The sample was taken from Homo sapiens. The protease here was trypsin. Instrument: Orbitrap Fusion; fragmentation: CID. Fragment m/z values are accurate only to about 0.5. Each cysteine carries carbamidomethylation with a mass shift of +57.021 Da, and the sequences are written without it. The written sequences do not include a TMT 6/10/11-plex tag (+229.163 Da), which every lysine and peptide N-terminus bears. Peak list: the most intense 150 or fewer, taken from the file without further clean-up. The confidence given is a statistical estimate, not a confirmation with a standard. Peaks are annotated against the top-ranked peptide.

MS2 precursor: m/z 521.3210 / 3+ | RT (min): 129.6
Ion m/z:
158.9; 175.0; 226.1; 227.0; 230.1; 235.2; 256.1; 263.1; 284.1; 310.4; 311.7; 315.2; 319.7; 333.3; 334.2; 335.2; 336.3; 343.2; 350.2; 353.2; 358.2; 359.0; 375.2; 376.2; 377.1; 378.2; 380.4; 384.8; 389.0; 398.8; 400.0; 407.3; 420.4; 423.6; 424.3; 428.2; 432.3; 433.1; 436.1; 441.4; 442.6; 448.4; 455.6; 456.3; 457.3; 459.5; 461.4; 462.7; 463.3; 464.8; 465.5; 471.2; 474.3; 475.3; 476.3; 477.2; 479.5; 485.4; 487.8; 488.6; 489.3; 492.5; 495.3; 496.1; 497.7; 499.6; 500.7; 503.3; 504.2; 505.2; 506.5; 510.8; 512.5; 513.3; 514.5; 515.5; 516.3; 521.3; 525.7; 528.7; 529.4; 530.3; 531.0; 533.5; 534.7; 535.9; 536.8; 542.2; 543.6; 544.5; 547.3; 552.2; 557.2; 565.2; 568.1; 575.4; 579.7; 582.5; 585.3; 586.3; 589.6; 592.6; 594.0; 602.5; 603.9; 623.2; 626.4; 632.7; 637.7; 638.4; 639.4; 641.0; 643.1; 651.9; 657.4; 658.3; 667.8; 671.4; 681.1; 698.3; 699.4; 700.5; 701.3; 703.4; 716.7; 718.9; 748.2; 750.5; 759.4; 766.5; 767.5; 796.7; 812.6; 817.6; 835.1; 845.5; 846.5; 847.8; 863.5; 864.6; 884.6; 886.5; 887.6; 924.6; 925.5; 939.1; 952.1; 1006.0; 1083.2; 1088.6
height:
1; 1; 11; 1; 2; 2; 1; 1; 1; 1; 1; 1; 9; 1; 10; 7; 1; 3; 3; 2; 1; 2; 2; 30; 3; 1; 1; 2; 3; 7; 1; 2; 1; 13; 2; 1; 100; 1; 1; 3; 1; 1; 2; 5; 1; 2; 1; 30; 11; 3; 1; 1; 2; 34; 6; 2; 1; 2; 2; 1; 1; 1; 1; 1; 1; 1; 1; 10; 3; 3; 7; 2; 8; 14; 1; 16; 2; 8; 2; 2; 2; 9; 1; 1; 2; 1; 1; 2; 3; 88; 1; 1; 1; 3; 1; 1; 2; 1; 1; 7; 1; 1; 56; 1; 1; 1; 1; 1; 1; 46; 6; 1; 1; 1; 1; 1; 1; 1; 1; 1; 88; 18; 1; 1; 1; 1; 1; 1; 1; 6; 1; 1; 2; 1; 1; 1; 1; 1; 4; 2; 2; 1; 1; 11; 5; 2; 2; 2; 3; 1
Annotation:
- y5++, 432.3
- b7++, 544.5
- b4, 699.4
- b8++, 594.0
- y3, 638.4
- y2, 475.3
- y1, 376.2
- b6++, 462.7
- b4 isotope, 700.5
- parent-H2O+++, 515.5
- b3, 513.3
- b6, 924.6
- y3++, 319.7
- b5++, 398.8
- y2 isotope, 476.3
- y3 isotope, 639.4
- y4, 766.5
- b6 isotope, 925.5
- y5, 863.5
- b4++, 350.2
- y1 isotope, 377.1
- y5 isotope, 864.6
- y4 isotope, 767.5
- b3 isotope, 514.5
Possible peptides:
#1 AVIWPQYVK (99%)
PTMs: only the fixed ones
Formula: C71[13C]8H122N14[15N]2O16
Error: -1.4 ppm
Intensity explained: 70%
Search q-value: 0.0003
Protein: Growth hormone-inducible transmembrane protein (GHITM, Q9H3K2)
Taxon: Homo sapiens
Order not fixed by the main ion series: A1-I3